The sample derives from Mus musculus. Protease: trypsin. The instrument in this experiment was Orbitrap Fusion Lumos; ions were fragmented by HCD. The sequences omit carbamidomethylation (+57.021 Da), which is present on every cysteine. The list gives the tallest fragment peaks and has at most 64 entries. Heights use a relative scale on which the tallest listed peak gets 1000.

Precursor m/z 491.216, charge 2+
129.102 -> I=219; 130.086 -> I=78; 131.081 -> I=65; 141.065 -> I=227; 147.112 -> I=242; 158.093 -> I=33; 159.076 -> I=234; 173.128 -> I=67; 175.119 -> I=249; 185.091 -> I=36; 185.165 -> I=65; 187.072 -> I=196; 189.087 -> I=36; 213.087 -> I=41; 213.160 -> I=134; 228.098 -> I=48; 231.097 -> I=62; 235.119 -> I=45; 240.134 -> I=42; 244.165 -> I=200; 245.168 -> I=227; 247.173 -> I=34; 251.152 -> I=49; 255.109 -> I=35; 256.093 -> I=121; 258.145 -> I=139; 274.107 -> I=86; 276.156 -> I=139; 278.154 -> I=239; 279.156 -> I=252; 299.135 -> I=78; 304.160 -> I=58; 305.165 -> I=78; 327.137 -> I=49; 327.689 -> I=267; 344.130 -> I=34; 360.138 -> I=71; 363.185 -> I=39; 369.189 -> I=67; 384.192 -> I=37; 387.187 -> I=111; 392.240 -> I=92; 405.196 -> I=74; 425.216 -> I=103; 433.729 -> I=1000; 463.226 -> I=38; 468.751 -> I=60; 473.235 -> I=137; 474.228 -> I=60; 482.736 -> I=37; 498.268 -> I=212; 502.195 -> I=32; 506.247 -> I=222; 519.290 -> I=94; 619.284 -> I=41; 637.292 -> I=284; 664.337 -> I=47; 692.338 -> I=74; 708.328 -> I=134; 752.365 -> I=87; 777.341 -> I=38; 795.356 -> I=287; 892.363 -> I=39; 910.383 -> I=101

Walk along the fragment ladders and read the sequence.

Precursor m/z = 491.216, charge = 2+, neutral mass = 980.417 Da.

From the C-terminus, the y series, with water plus one proton (19.018) as its origin:
y1 147.112: +128.094 = K
y2 276.156: +129.044 = E
y3 405.196: +129.040 = E
y4 506.247: +101.051 = T
y5 637.292: +131.045 = M
y6 708.328: +71.036 = A
y7 795.356: +87.028 = S
y8 910.383: +115.027 = D
Remainder from the last y ion to MH+: 71.04 = A

Take a proton (1.007) as the start and read the b series from the N-terminus:
b(n) 187.072: +186.065 = a gap consistent with W, or A + D, or E + G
b(n) 274.107: +87.035 = S

Match = ADSAMTEEK, mass (calc.) = 980.412 Da.

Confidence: 99%
Fragment matches:
m/z 795.356: y7
m/z 637.292: y5
m/z 147.112: y1
m/z 159.076: a2
m/z 506.247: y4
m/z 129.102: y1-H2O
m/z 187.072: b2
m/z 258.145: y2-H2O
m/z 276.156: y2
m/z 708.328: y6
m/z 256.093: b3-H2O
m/z 387.187: y3-H2O
m/z 910.383: y8
m/z 274.107: b3
m/z 130.086: y1-NH3
m/z 405.196: y3
m/z 360.138: TEE internal
m/z 619.284: y5-H2O
m/z 892.363: y8-H2O
m/z 777.341: y7-H2O